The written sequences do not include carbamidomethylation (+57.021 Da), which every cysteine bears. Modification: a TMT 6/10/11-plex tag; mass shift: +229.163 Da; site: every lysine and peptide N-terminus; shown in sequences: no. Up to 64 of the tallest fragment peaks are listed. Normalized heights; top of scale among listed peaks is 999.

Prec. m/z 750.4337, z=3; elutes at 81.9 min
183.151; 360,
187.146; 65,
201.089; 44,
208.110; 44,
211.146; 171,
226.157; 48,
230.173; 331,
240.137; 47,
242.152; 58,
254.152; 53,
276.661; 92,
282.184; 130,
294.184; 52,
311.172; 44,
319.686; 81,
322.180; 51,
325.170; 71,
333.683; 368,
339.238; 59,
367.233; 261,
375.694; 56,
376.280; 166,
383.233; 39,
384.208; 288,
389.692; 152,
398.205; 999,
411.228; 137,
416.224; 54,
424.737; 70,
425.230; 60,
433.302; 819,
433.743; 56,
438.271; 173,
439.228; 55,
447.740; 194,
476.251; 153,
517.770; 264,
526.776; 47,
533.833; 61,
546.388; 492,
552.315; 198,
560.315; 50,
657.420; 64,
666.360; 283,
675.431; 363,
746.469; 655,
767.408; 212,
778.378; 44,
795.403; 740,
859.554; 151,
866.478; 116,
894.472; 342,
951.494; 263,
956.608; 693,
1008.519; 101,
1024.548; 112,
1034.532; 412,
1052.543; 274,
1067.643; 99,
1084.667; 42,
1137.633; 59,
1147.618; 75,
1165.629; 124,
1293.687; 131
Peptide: HANNEVGTIQPIAEIGK
Probability: 99%
Chemical formula: C93[13C]8H167N25[15N]2O30
Monoisotopic mass: 2248.2581 Da
Intensity explained: 90%
Cleavages seen: 16 of 16
Measured neutral mass: 2248.279 Da
Order not fixed by the main ion series: none
Fragment matches: 183.151 -> internal PI-CO, 201.089 -> internal AE, 211.146 -> internal PI, 230.173 -> intact tag, 242.152 -> internal IQ, 276.661 -> b3 2+, 282.184 -> internal PIA, 325.170 -> b4-NH3 2+, 333.683 -> b4 2+, 339.238 -> a1, 367.233 -> b1, 376.280 -> y1, 389.692 -> b5-NH3 2+, 398.205 -> b5 2+, 411.228 -> internal PIAE, 433.302 -> y2, 438.271 -> b2, 439.228 -> b6-NH3 2+, 447.740 -> b6 2+, 476.251 -> b7 2+, 517.770 -> b8-H2O 2+, 526.776 -> b8 2+, 533.833 -> y8-H2O 2+, 546.388 -> y3, 552.315 -> b3, 657.420 -> y4-H2O, 666.360 -> b4, 675.431 -> y4, 746.469 -> y5, 767.408 -> a5, 778.378 -> b5-NH3, 795.403 -> b5, 859.554 -> y6, 866.478 -> a6, 894.472 -> b6, 951.494 -> b7, 956.608 -> y7, 1024.548 -> a8, 1034.532 -> b8-H2O, 1052.543 -> b8, 1067.643 -> y8-NH3, 1084.667 -> y8, 1137.633 -> a9, 1147.618 -> b9-H2O, 1165.629 -> b9, 1293.687 -> b10

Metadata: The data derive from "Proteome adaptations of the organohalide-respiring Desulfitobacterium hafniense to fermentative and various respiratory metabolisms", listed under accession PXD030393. The specimen is from Desulfitobacterium hafniense DCB-2. The sample was digested using trypsin. Instrument = Orbitrap Fusion Lumos; fragmentation = HCD.